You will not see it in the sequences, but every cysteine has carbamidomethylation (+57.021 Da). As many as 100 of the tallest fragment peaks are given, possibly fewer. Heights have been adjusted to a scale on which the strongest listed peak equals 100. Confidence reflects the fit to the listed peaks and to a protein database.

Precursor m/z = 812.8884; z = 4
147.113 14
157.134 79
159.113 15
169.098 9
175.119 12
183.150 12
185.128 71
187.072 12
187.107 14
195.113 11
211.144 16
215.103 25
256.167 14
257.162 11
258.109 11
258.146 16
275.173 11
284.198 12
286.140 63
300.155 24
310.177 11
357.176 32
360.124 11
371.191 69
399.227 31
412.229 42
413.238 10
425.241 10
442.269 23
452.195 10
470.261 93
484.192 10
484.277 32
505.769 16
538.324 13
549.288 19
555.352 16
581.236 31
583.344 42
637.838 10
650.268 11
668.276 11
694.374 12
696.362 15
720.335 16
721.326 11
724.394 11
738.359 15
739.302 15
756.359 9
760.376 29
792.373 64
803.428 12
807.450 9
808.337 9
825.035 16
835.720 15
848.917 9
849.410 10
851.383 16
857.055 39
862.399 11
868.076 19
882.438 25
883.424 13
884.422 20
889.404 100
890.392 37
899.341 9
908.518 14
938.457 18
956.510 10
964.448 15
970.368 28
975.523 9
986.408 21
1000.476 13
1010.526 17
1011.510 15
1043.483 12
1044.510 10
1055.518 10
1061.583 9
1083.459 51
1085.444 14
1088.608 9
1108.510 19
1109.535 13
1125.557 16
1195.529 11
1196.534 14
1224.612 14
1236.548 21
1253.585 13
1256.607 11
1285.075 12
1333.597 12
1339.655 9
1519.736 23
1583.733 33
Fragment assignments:
mz,ion
147.113,y1
275.173,y2
412.229,y3
549.288,y4
696.362,y5
882.438,y6
1010.526,y7
505.769,y7++
1125.557,y8
1224.612,y9
1339.655,y10
1583.733,y12
792.373,y12++
848.917,y13++
964.448,y15++
1043.483,y17++
1236.548,y20++
1285.075,y21++
857.055,y21+++
1333.597,y22++
889.404,y22+++
185.128,b2
284.198,b3
399.227,b4
470.261,b5
583.344,b6
257.162,y2-H2O
258.146,y2-NH3
1519.736,y12-CH4SO
760.376,y12-CH4SO++
157.134,a2
442.269,a5
555.352,a6
183.150,internal LP-CO
187.072,internal DA
187.107,internal VD-CO
195.113,internal PP
211.144,internal LP
215.103,internal VD
286.140,internal VDA
300.155,internal DAL
360.124,internal PM(+15.99)D
452.195,internal PPPC
581.236,internal PPPCE
Leading candidate: AIVDALPPPCESACALPM(+15.99)DVDKWFHHQK
Probability: 0.99
Runners-up: n/a
Mods: oxidation on M18
Molecular formula: C144H218N38O42S3
Share of listed intensity explained: 58%
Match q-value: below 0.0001
Source protein: inorganic diphosphatase (Ppa1, Q499R7)
Location: 303-330
Taxon: Rattus norvegicus
Neutral mass: 3247.524 Da
Order not fixed by the main ion series: A1-I2, P9-E11, S12-A13, C14-A15, P17-M18

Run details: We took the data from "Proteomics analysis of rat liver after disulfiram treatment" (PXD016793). The analysed material came from Rattus norvegicus. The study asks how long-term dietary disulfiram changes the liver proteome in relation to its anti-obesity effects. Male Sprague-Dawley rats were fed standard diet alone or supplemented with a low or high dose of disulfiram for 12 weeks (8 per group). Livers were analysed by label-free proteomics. Sample conditions: strain: Sprague-Dawley; material: liver; treatment: disulfiram; dose: 100 mg/kg body weight; medium: standard diet; time: 12 weeks. Digested with trypsin. Spectra were acquired by HCD fragmentation; the instrument was Q Exactive.